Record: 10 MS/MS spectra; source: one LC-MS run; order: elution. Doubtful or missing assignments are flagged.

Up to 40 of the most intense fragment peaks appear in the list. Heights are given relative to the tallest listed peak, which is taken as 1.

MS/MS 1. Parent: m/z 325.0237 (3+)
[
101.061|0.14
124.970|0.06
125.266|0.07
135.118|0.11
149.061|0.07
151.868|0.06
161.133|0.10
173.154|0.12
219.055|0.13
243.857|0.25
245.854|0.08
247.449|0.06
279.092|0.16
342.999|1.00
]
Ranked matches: unassigned
Neutral mass: 972.049 Da

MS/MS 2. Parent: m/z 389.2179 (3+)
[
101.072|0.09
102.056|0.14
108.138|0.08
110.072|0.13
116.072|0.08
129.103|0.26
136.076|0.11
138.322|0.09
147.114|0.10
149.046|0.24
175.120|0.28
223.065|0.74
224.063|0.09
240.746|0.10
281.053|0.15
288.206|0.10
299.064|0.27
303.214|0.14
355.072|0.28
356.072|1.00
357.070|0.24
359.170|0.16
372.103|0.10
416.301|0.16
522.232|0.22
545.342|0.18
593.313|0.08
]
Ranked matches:
* SRDYVELKR 98%
Theoretical neutral mass: 1164.6251 Da; Backbone bonds with an ion: 6 of 8; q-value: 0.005; Neutral mass: 1164.632 Da; Stretches of unproven order: S1-D3
Peak identities:
imm. E	102.056
imm. Y	136.076
y1	175.120
y2	303.214
b3	359.170
y3	416.301
b4	522.232
y4	545.342

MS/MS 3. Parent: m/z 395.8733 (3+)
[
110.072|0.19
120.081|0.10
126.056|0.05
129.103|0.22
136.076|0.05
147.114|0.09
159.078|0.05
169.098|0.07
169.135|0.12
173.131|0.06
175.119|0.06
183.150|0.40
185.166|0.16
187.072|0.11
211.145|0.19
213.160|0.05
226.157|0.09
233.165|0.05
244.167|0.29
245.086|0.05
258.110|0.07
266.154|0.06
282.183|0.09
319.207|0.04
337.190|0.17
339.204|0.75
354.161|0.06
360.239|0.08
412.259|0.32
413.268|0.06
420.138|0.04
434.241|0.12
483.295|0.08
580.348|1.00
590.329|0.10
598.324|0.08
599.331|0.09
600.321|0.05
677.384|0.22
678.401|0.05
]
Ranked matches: unassigned
Neutral mass: 1184.598 Da

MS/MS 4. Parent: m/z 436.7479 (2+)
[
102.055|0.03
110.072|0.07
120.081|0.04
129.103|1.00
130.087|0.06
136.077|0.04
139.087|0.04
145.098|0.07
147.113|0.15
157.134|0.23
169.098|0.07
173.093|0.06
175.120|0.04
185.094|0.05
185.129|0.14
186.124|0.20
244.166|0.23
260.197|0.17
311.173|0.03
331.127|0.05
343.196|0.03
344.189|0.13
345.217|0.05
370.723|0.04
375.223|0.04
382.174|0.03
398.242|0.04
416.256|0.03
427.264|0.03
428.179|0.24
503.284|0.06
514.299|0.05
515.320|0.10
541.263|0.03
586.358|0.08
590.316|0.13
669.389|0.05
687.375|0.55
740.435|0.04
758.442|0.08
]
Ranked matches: none found
Neutral mass: 871.481 Da

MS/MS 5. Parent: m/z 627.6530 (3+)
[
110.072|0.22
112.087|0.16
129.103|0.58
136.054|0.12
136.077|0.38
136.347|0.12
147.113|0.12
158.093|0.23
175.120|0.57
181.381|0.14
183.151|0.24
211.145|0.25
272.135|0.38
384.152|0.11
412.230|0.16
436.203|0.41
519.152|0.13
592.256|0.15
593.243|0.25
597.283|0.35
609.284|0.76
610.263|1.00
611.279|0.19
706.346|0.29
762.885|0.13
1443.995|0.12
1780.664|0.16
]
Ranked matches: unidentified
Neutral mass: 1879.937 Da

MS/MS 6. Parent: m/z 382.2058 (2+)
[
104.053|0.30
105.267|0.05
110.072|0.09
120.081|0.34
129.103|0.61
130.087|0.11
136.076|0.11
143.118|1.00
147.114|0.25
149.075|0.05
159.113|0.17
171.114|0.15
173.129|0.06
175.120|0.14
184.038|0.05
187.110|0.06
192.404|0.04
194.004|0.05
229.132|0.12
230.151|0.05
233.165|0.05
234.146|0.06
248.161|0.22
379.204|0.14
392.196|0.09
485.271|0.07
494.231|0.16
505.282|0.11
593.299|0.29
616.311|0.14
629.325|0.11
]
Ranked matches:
* GIVDMTK 95%
Theoretical neutral mass: 762.3946 Da; Backbone bonds with an ion: 5 of 6; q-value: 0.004; Neutral mass: 762.397 Da; Stretches of unproven order: G1-I2
Peak identities:
imm. M	104.053
y1-18	129.103
y1-17	130.087
a2	143.118
y1	147.114
b2	171.114
y2-18	230.151
y2	248.161
y3	379.204
y4	494.231
y5	593.299

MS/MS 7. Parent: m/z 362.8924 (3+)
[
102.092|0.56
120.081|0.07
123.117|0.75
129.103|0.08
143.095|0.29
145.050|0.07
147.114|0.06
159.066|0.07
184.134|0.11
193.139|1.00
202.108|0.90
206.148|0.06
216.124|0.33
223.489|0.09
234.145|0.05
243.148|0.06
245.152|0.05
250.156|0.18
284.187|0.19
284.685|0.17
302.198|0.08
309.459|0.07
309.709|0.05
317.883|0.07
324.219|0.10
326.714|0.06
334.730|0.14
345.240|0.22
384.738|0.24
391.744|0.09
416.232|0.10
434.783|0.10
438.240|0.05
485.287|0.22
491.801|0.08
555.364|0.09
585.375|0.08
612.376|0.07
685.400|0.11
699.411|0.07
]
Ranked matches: unidentified
Neutral mass: 1085.655 Da

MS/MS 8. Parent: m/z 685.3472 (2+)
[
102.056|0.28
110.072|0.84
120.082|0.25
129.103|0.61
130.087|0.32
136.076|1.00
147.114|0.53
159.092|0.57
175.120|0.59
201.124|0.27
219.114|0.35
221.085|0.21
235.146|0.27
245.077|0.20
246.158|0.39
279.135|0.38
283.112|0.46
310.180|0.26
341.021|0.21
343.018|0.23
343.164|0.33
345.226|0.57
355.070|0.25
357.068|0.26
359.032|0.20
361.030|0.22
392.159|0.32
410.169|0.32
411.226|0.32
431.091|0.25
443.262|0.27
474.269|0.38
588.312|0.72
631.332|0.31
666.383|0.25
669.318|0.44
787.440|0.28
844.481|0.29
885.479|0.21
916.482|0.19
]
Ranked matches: unknown
Neutral mass: 1368.680 Da

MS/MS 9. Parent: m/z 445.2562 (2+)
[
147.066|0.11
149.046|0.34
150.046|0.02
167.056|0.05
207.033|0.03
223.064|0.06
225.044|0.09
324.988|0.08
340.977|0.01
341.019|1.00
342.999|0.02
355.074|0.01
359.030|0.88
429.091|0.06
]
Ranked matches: unknown
Neutral mass: 888.498 Da

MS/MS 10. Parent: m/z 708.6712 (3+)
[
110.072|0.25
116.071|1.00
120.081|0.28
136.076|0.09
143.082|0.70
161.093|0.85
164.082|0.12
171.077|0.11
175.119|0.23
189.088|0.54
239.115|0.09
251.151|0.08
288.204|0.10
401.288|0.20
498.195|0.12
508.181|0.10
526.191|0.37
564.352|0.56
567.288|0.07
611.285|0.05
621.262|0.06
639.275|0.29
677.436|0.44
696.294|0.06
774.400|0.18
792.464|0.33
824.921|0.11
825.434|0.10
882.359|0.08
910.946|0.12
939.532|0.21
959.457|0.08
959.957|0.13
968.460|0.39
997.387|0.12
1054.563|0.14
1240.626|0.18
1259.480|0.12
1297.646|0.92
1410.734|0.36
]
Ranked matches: unassigned
Neutral mass: 2122.992 Da

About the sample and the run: Origin (species): Saccharomyces cerevisiae. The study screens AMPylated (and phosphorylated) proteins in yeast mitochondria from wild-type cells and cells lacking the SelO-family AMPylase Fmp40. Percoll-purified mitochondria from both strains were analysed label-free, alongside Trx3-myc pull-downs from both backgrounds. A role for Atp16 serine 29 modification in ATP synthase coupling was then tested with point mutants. Sample conditions: material: mitochondria; genotype: wild type; method: Orbitrap Exploris 480, DDA positive mode. Enzyme: trypsin. Fragmented by HCD.